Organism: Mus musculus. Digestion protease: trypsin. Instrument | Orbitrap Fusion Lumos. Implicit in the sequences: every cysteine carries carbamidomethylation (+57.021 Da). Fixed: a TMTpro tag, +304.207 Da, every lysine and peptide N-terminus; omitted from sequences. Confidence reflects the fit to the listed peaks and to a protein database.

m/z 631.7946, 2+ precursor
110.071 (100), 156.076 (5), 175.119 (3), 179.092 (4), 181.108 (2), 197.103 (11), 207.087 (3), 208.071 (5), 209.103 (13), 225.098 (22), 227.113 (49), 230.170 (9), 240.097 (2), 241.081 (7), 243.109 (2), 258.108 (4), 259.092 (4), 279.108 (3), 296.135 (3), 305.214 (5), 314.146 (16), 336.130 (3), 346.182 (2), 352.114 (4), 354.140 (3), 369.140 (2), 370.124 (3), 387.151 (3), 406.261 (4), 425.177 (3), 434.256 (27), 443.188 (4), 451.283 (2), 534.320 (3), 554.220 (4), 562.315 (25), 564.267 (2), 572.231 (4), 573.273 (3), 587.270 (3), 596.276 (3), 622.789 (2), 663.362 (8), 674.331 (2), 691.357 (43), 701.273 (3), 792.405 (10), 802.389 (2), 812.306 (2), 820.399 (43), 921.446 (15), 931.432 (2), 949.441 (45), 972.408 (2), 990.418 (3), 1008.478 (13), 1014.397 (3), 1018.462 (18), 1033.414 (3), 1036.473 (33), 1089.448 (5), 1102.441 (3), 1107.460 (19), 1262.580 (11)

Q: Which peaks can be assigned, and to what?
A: 227.113 is y2 +HA | 314.146 is y3 +S | 443.188 is y4 +E | 572.231 is y5 +E | 701.273 is y6 +E | 434.256 is b1 +E | 562.315 is b2 +Q | 691.357 is b3 +E | 820.399 is b4 +E | 949.441 is b5 +E | 1036.473 is b6 +S | 587.270 is b7 2+ +H | 209.103 is y2-H2O | 296.135 is y3-H2O | 425.177 is y4-H2O | 554.220 is y5-H2O | 812.306 is y7-NH3 | 674.331 is b3-NH3 | 802.389 is b4-H2O | 931.432 is b5-H2O | 1018.462 is b6-H2O | 406.261 is a1 | 534.320 is a2 | 663.362 is a3 | 792.405 is a4 | 921.446 is a5 | 1008.478 is a6 | 622.789 is parent-H2O 2+ | 1262.580 is parent | 197.103 is int. SH-CO | 207.087 is int. SH-H2O | 225.098 is int. SH | 240.097 is int. QE-H2O | 241.081 is int. EE-H2O | 258.108 is int. QE | 259.092 is int. EE | 336.130 is int. ESH-H2O | 354.140 is int. ESH | 369.140 is int. QEE-H2O | 387.151 is int. QEE | 110.071 is H immonium | 305.214 is tag ion

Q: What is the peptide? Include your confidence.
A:
1) EQEEESHA (high)

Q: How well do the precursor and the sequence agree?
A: Calculated m/z 631.7946 implies an error of -0.1 ppm.

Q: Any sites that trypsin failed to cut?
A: No.

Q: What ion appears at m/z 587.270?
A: The signal at m/z 587.270 corresponds to b7 2+, namely the first 7 residues (EQEEESH), charge 2+.

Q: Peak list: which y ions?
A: y2, y3, y4, y5 and y6.